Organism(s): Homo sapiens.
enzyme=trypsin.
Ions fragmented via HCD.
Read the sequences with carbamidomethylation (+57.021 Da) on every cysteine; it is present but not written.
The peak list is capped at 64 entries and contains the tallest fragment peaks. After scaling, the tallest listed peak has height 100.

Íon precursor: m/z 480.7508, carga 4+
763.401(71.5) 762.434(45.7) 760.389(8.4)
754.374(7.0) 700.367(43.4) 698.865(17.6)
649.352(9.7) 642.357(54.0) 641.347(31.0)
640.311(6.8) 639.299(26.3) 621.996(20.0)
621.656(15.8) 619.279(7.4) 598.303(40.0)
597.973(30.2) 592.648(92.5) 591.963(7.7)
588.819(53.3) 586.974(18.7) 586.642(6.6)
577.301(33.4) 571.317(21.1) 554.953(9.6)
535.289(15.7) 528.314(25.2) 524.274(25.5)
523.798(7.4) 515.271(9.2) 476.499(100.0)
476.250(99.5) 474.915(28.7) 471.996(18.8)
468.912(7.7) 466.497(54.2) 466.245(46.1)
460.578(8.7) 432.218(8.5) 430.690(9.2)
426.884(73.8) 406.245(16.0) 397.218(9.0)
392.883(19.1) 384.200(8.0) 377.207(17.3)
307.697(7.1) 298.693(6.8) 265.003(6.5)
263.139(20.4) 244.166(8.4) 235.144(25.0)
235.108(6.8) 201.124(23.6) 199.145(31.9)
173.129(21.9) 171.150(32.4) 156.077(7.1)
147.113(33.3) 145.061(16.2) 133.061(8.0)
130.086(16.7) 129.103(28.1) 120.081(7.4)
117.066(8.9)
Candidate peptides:
1. GSLRVEERPEKDFTEK	0.99
Modifications: none | Monoisotopic mass: 1918.9749 Da | Cleavages seen: 9 of 15 | Organism: Homo sapiens | Observed mass: 1918.974 Da
Interpreted peaks: y1 (147.113), y3 (377.207), y4 (524.274), y5 (639.299), y6++ (384.200), y10+++ (426.884), y13+++ (554.953), y14+++ (592.648), y15+++ (621.656), y15++++ (466.497), b2 (145.061), b6 (642.357), b10++ (577.301), b11++ (641.347), b12++ (698.865), b12+++ (466.245), b13+++ (515.271), b15+++ (591.963), y1-H2O (129.103), y1-NH3 (130.086), b4-NH3 (397.218), b7-NH3 (754.374), a2 (117.066), precursor-H2O++++ (476.250), precursor-NH3++++ (476.499), internal SL-CO (173.129), internal SL (201.124), imm(F) (120.081), y15+++ M+1 (621.996)